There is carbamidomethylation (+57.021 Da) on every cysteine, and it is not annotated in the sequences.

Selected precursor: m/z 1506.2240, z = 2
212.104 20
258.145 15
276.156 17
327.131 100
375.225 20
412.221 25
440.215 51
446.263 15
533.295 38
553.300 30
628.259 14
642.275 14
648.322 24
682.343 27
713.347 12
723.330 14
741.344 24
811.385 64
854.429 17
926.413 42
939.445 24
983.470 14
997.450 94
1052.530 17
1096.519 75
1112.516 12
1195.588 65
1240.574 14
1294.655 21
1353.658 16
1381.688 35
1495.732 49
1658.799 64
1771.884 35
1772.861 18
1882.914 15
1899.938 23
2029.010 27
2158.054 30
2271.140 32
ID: SDVPNDILEEQLYNSVVVADYDSAVEK
Match probability: 99%
Intensity explained: 85%; Cleavages seen: 20 of 26; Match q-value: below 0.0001; Order taken from the database: S1-D6, E26-K27
Ions assigned:
| m/z | ion |
|---|---|
| 212.104 | int(PN) |
| 258.145 | y2-H2O |
| 276.156 | y2 |
| 327.131 | int(PND) |
| 375.225 | y3 |
| 440.215 | int(PNDI) |
| 446.263 | y4 |
| 533.295 | y5 |
| 553.300 | int(PNDIL) |
| 628.259 | b6 |
| 648.322 | y6 |
| 682.343 | y13-H2O(2+) |
| 713.347 | a7 |
| 723.330 | b7-H2O |
| 741.344 | b7 |
| 811.385 | y7 |
| 854.429 | b8 |
| 926.413 | y8 |
| 983.470 | b9 |
| 997.450 | y9 |
| 1096.519 | y10 |
| 1112.516 | b10 |
| 1195.588 | y11 |
| 1240.574 | b11 |
| 1294.655 | y12 |
| 1353.658 | b12 |
| 1381.688 | y13 |
| 1495.732 | y14 |
| 1658.799 | y15 |
| 1771.884 | y16 |
| 1882.914 | y17-NH3 |
| 1899.938 | y17 |

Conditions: The sample material stems from Bombyx mori. Conditions of this sample: material: whole animal; time: pupa, day 3 post-pupation; stage: pupa. The sample was digested using trypsin. Spectra were acquired by HCD fragmentation; the instrument was Orbitrap Exploris 480.